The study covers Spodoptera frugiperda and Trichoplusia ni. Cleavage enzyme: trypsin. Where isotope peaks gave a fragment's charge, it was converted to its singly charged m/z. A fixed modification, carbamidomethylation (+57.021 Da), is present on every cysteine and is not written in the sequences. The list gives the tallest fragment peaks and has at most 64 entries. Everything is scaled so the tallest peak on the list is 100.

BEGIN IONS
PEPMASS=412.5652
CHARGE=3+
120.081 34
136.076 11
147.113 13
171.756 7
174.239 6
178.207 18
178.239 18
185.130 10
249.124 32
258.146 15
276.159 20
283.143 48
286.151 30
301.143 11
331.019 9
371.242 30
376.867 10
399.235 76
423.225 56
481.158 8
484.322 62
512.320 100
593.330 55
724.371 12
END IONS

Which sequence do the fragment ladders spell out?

The precursor has m/z 412.5652 and charge 3+, which gives a neutral mass of 1234.674 Da.

Reading from the C-terminal end, the y series starts at water plus a proton (19.018):
y1 147.113: +128.095 = K
y2 276.159: +129.046 = E
y3 423.225: +147.066 = F
y5 593.330: +170.105 = possibly A + V, or G + L/I
y6 724.371: +131.041 = M
Spacing between the final y ion and MH+: 511.31 = a stretch of undetermined residues

b ions, from the N-terminus, starting at a proton (1.007):
b2 286.151: +285.144 = possibly E + R, or V + W
b3 399.235: +113.084 = L/I
b4 512.320: +113.085 = L/I

Combined: [gap 285.144]LLM[gap 170.105]FEK. These steps give only the mass of each gap. Mass does not tell L from I, so L stands for either.

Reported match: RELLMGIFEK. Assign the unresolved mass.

285.144: RE, 285.144 by calculation
170.105: GI, 170.106 by calculation
Whole peptide: calculated 1234.674 Da, measured 1234.674.

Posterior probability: 0.99
Assigned peaks: imm F = 120.081; y_1 = 147.113; y_2-18 = 258.146; y_2 = 276.159; b_2 = 286.151; a_3 = 371.242; b_3 = 399.235; y_3 = 423.225; a_4 = 484.322; b_4 = 512.320; y_5 = 593.330; y_6 = 724.371